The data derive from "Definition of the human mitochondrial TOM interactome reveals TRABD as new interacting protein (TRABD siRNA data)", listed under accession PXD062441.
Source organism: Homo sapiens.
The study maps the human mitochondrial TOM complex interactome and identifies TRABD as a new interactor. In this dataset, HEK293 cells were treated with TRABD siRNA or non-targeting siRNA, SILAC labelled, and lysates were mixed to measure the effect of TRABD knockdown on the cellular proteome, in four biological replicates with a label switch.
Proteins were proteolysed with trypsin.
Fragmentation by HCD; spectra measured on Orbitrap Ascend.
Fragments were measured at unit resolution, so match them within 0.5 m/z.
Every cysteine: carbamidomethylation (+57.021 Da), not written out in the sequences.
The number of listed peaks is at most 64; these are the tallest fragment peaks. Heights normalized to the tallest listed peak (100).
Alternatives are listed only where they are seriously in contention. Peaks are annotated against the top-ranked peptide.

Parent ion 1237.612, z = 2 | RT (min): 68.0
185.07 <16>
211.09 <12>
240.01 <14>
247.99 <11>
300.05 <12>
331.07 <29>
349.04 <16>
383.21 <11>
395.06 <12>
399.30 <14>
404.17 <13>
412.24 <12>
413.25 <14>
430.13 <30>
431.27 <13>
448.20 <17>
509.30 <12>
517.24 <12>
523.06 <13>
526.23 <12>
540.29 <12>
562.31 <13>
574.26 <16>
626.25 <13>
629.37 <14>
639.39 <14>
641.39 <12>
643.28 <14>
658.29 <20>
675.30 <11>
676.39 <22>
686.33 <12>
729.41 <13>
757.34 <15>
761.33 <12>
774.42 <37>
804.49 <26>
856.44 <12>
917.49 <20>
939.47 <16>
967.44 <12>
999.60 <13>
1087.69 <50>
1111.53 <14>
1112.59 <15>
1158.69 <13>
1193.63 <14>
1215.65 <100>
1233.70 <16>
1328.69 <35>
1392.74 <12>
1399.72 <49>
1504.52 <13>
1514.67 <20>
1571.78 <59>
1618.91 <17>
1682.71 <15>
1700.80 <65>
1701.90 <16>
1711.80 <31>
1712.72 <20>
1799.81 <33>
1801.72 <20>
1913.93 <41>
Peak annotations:
185.07  y1 +R[Label:13C(6)15N(4)]
300.05  y2 +D
399.30  y3 +V
562.31  y4 +Y
676.39  y5 +N
804.49  y6 +Q
917.49  y7 +L
1087.69  y9 +GL
1158.69  y10 +A
1215.65  y11 +G
1328.69  y12 +L
1399.72  y13 +A
1514.67  y14 +D
1571.78  y15 +G
1700.80  y16 +E
1799.81  y17 +V
1913.93  y18 +N
247.99  b2 +SC
349.04  b3 +T
448.20  b4 +V
675.30  b6 +LN
774.42  b7 +V
331.07  b3-H2O
430.13  b4-H2O
757.34  b7-NH3
658.29  b6-NH3 or y5-H2O
1701.90  y16 M+1
What it could be:
  SCTVLNVEGDALGAGLLQNYVDR[Label:13C(6)15N(4)] (confidence 0.99)
Chemical formula: C98[13C]6H170N26[15N]4O37S; Backbone bonds with an ion: 20 of 22; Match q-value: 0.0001; From protein: Neutral amino acid transporter B(0) (SLC1A5, Q15758); Protein positions: 466-488; Species: Homo sapiens; Neutral mass: 2473.209 Da; Residues the ladder does not order: S1-C2, G15-L16